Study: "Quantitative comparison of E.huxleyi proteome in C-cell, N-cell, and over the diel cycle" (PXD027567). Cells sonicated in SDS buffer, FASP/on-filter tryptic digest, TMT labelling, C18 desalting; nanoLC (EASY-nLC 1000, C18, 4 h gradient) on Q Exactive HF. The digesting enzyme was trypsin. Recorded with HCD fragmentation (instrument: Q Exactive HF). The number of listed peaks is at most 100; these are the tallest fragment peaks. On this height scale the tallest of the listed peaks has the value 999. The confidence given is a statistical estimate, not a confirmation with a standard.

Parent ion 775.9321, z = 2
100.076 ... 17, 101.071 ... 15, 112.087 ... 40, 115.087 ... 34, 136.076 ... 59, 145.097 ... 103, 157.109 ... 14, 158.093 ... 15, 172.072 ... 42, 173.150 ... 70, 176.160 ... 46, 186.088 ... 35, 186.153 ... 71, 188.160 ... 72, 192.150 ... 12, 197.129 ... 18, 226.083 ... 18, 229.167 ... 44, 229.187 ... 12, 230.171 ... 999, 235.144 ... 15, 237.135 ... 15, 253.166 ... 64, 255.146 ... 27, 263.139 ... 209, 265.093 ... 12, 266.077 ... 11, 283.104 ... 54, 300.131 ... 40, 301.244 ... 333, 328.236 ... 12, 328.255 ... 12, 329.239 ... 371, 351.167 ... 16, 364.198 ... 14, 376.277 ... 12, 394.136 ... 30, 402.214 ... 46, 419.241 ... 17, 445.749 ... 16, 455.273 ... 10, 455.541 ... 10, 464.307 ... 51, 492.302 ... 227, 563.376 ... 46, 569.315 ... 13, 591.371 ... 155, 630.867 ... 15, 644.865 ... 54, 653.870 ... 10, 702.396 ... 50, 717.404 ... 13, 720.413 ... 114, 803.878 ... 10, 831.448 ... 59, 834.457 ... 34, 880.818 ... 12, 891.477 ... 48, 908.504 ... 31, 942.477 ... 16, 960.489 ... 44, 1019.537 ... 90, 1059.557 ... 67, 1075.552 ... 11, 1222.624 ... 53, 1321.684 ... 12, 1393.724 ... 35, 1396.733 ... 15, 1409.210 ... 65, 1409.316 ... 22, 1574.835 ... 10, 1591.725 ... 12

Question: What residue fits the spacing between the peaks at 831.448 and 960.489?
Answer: Delta = 129.041; match: glutamate (E) (residue mass 129.043).

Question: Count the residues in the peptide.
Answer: Peptide length = 11 residues.

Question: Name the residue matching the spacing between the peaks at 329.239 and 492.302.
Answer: Measured gap 163.063 versus residue mass 163.063: a match to tyrosine (Y).

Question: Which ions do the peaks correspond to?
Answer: Imm-Q = 101.07, Imm-R-NH3 = 112.09, Imm-Y = 136.08, GQ-CO internal = 158.09, NG internal = 172.07, GQ internal = 186.09, cleaved tag = 230.17, y2 = 263.14, NGQ internal = 300.13, a1 = 301.24, b1 = 329.24, y3-NH3 = 402.21, y3 = 419.24, GQLR internal = 455.27, a2 = 464.31, b2 = 492.30, a3 = 563.38, b3 = 591.37, b9 2+ = 644.87, b4-H2O = 702.40, y6 = 717.40, b4 = 720.41, y7 = 831.45, b5 = 834.46, b6 = 891.48, y8-H2O = 942.48, y8 = 960.49, b7 = 1019.54, y9 = 1059.56, y10 = 1222.62

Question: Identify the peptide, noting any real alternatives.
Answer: (+229.16)-VYVENGQLRPF
Reliability: 0.99
Also possible: none close

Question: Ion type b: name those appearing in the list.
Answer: b1, b2, b3, b4, b5, b6, b7 and b9.

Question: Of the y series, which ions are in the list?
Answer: y2, y3, y6, y7, y8, y9 and y10.